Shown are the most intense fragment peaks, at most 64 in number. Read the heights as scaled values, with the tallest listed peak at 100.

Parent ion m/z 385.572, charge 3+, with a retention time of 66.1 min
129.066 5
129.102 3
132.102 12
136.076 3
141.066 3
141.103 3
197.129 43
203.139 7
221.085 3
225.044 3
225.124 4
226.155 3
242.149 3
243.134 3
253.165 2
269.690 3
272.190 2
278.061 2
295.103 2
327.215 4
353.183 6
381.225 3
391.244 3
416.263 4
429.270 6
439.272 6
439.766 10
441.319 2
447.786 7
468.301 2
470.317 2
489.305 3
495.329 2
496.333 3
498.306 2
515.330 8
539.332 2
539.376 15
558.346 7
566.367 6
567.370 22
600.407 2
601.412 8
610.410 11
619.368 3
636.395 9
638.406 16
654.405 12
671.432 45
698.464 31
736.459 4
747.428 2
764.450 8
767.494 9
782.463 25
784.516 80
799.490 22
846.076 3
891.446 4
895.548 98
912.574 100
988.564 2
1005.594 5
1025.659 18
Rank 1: ELQLRVRQL, 99%
Intensity explained: 57%
Protein's organism: Homo sapiens
Order not fixed by the main ion series: none
Matched peaks: 132.102 [y1], 225.124 [b2-H2O], 242.149 [y2-H2O], 243.134 [b2], 353.183 [b3-H2O], 416.263 [y3], 439.272 [b7-H2O++], 439.766 [b7-NH3++], 498.306 [y4-NH3], 515.330 [y4], 654.405 [y5-NH3], 671.432 [y5], 767.494 [y6-NH3], 784.516 [y6], 895.548 [b7], 912.574 [y7], 1005.594 [b8-H2O], 1025.659 [y8]

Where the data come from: This one is from Homo sapiens. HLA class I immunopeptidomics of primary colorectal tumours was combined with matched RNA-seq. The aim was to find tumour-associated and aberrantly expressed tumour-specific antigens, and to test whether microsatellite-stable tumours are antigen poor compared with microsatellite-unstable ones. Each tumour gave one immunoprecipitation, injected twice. Sample conditions: material: primary tumor tissue (colon); clinical group: colorectal adenocarcinoma; extract: HLA class I peptides (W6/32 immunoprecipitation). No protease step here; the peptides were measured undigested. These spectra were measured on Orbitrap Ascend.